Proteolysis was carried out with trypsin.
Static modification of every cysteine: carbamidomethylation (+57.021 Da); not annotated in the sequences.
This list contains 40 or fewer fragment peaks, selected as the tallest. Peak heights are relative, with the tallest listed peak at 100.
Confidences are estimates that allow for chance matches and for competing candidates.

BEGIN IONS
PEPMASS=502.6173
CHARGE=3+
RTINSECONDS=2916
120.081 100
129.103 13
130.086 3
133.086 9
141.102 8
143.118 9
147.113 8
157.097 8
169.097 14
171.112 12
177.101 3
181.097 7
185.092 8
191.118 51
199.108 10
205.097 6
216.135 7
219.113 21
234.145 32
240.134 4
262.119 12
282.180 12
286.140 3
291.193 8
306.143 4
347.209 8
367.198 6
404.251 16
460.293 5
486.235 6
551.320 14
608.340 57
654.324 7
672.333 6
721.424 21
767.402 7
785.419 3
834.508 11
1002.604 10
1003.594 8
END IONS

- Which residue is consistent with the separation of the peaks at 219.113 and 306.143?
  A gap of 87.030 fits serine (S), residue mass 87.032.

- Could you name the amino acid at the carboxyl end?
  The residue is lysine (K).

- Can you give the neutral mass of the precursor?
  Subtract 1.00728 from the m/z and multiply the result by 3: 1504.830 Da.

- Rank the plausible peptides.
  AFSPTPALLGFGISK
Posterior probability: 99%

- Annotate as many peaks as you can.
    120.08 imm F
  608.34 y6
  191.12 a2
  234.15 y2
  721.42 y7
  219.11 b2
  404.25 y4
  169.10 internal PA
  551.32 y5
  129.10 y1-H2O
  282.18 internal PAL
  171.11 internal LG
  262.12 internal GFG
  834.51 y8
  199.11 internal PT
  1002.60 y10
  143.12 internal LG-CO
  147.11 y1
  157.10 internal SP-CO
  141.10 internal PA-CO
  185.09 internal SP
  767.40 b8-H2O
  654.32 b7-H2O
  216.14 y2-H2O
  181.10 internal PT-H2O
  672.33 b7
  205.10 internal GF
  367.20 internal PTPA
  486.24 b5-H2O
  306.14 b3
  286.14 internal SPT
  177.10 internal GF-CO
  785.42 b8
  130.09 y1-NH3

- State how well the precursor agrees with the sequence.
  Theoretical m/z = 502.6169, thus error = +0.7 ppm.